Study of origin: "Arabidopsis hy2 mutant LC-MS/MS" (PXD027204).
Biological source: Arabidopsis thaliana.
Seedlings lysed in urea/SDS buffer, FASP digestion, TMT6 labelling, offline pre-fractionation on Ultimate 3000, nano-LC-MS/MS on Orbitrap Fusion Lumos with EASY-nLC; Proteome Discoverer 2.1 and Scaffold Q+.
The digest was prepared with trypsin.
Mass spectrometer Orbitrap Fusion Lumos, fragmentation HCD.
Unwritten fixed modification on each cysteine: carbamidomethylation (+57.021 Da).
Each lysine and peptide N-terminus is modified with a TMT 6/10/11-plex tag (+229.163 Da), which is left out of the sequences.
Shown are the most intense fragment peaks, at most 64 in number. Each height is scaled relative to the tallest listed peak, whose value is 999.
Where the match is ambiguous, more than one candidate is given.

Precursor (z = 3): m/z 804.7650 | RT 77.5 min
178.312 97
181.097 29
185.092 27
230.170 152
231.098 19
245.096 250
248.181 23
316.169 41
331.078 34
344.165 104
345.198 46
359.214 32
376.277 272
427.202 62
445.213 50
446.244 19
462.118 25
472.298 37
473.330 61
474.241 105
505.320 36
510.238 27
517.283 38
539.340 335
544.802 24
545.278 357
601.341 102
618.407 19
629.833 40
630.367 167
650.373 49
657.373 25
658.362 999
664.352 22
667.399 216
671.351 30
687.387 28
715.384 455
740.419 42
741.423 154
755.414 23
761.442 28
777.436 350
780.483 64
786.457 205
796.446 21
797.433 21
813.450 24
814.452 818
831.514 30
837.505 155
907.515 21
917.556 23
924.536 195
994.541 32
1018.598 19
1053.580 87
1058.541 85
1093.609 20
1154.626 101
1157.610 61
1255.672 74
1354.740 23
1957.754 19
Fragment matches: 376.277 = y1 +K, 539.340 = y2 +Y, 667.399 = y3 +Q, 780.483 = y4 +L, 837.505 = y5 +G, 924.536 = y6 +S, 1053.580 = y7 +E, 1154.626 = y8 +T, 1255.672 = y9 +T, 1354.740 = y10 +V, 359.214 = b1 +E, 472.298 = b2 +L, 601.341 = b3 +E, 715.384 = b4 +N, 814.452 = b5 +V, 1058.541 = b7 +PM(+15.99), 1157.610 = b8 +V, 650.373 = y3-NH3, 907.515 = y6-NH3, 796.446 = b5-H2O, 797.433 = b5-NH3, 994.541 = b7-CH4SO, 1093.609 = b8-CH4SO, 687.387 = a4, 786.457 = a5, 231.098 = internal-TE, 245.096 = internal-PM(+15.99), 344.165 = internal-VPM(+15.99), 445.213 = internal-PM(+15.99)VT, 230.170 = whole tag
Best match: ELENVPM(+15.99)VTTESGLQYK 99%
Modifications: oxidation on M7
Chemical formula: C100[13C]8H176N22[15N]2O35S
Explained intensity: 57%
Bond coverage: 15 of 16
Neutral mass: 2411.273 Da
Order not fixed by the main ion series: P6-M7